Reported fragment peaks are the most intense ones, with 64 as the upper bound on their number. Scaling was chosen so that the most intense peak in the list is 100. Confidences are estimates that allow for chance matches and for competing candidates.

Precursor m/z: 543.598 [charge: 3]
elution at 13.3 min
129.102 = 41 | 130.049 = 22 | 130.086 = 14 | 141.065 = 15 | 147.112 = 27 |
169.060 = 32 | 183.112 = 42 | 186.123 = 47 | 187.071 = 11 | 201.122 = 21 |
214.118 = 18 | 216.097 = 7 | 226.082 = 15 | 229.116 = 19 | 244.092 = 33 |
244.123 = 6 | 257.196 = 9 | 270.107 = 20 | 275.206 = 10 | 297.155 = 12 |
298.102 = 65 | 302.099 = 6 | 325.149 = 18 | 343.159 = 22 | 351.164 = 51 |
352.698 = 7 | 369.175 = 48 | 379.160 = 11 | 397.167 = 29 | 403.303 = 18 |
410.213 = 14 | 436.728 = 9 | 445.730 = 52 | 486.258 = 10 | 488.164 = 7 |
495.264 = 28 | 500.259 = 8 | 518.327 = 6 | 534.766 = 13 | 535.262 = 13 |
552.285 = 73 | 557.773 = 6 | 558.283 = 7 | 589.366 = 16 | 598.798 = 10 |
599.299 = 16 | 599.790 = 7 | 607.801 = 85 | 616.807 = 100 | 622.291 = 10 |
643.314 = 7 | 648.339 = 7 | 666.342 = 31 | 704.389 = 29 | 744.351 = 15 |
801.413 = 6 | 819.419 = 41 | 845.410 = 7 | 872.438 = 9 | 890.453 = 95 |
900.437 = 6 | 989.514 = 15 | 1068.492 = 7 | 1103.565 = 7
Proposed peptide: EGE[-18.0106]VENVADDADKKK, likely, 80% or E[-18.0106]GEVENVADDADKKK, long shot, 5%
Same sequence; the site is what is uncertain.
Source protein: Heat shock protein 90 (hsp-90, Q18688)
What each peak is, taking the likeliest candidate: y1-H2O at 129.102, y1-NH3 at 130.086, y1 at 147.112, b2-H2O at 169.060, int NV-CO at 186.123, b2 at 187.071, int VE-CO at 201.122, int NV at 214.118, int EN-CO at 216.097, int EN-H2O at 226.082, int VE at 229.116, int EN at 244.092, y2-H2O at 257.196, a3 at 270.107, y2 at 275.206, b3 at 298.102, int ADD at 302.099, int VEN-H2O at 325.149, int VEN at 343.159, y6^2 at 352.698, a4 at 369.175, b4-H2O at 379.160, b4 at 397.167, y3 at 403.303, y7^2 at 410.213, y8-H2O^2 at 436.728, y8^2 at 445.730, y9-H2O^2 at 486.258, y9^2 at 495.264, y4 at 518.327, y10^2 at 552.285, y5 at 589.366, y11-H2O^2 at 607.801, y11^2 at 616.807, y12^2 at 666.342, y6 at 704.389, y7-H2O at 801.413, y7 at 819.419, y8-H2O at 872.438, y8 at 890.453, y9 at 989.514, y10 at 1103.565

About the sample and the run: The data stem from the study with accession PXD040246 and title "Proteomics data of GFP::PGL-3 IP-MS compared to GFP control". Source organism: Caenorhabditis elegans. Immunoprecipitation-mass spectrometry was used to identify protein components of PGL granules in heat-stressed Caenorhabditis elegans embryos. GFP::PGL-3 was pulled down with GFP-Trap beads from extracts of embryos grown at 26 °C and compared with a GFP-only control pull-down. Conditions of this sample: material: embryos; treatment: heat stress (26 °C); extract: GFP-Trap immunoprecipitation. Proteins were cut into peptides with trypsin. Instrument and fragmentation method: Orbitrap Exploris 480, HCD.